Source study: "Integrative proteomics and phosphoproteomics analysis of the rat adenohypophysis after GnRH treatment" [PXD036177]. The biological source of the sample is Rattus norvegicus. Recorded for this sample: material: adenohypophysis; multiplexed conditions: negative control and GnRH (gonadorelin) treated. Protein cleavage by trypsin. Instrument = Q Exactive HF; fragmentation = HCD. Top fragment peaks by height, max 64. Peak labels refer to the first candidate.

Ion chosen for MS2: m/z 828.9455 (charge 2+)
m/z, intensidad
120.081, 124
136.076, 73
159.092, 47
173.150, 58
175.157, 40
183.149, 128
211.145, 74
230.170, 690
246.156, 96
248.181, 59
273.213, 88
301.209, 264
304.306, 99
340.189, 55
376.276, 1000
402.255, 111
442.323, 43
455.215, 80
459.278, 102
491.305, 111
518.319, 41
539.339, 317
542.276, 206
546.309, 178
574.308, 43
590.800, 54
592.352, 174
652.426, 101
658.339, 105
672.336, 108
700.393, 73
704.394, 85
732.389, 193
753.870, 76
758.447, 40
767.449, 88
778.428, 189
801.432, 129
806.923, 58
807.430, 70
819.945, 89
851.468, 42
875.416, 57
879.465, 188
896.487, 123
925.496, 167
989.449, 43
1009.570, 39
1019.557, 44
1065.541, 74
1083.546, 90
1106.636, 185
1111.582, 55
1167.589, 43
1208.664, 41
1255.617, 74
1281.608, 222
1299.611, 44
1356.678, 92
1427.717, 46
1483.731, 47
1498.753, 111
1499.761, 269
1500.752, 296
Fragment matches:
F immonium	120.08
W immonium	159.09
intact tag	230.17
a1	273.21
b1	301.21
y1	376.28
b2	402.26
b3	459.28
y2	491.31
b4	546.31
y7-H2O(2+)	590.80
y3	592.35
a5	704.39
b5	732.39
y4	778.43
parent-H2O(2+)	819.95
a6	851.47
b6	879.47
y5	925.50
b7	1065.54
y6	1111.58
y8	1255.62
b9	1281.61
y9	1356.68
Candidate peptides:
  [+229.1629]-ATGSWFWTDK[+229.1629], probability 0.99
Mods: a TMT 6/10/11-plex tag on the N-terminus and a TMT 6/10/11-plex tag on K10; Chemical formula: C73[13C]8H115N15[15N]2O20; Calculated monoisotopic mass: 1655.8713 Da; Error: +3.1 ppm; Explained intensity: 54%; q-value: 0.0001; Organism: Rattus norvegicus; Neutral mass: 1655.876 Da; Order not fixed by the main ion series: none